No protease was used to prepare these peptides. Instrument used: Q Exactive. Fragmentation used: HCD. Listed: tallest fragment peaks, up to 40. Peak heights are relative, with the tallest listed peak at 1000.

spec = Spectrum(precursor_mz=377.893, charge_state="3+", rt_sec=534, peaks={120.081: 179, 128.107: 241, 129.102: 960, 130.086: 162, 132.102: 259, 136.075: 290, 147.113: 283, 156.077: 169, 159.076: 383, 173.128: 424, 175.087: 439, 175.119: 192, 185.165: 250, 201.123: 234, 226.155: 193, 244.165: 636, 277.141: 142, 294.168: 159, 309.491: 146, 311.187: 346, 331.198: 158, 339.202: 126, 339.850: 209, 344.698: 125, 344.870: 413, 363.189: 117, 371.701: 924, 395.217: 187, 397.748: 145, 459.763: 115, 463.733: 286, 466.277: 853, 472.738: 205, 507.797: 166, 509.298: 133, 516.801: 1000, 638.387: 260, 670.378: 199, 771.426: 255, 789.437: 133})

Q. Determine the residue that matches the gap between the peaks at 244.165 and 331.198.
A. Delta = 87.033; match: serine (S) (residue mass 87.032).

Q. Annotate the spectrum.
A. 147.113 is y1 +K, 244.165 is y2 +P, 331.198 is y3 +S, 638.387 is y6 +PPL, 397.748 is y7++ +R, 466.277 is y8++ +H, 516.801 is y9++ +T, 344.870 is y9+++, 201.123 is b2 +VT, 344.698 is b6++, 129.102 is y1-H2O, 130.086 is y1-NH3, 226.155 is y2-H2O, 311.187 is y6-NH3++, 507.797 is y9-H2O++, 670.378 is b6-H2O, 173.128 is a2, 294.168 is internal-HR, 395.217 is internal-THR

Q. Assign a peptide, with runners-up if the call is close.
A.
1. VTHRPPLSPK - 99%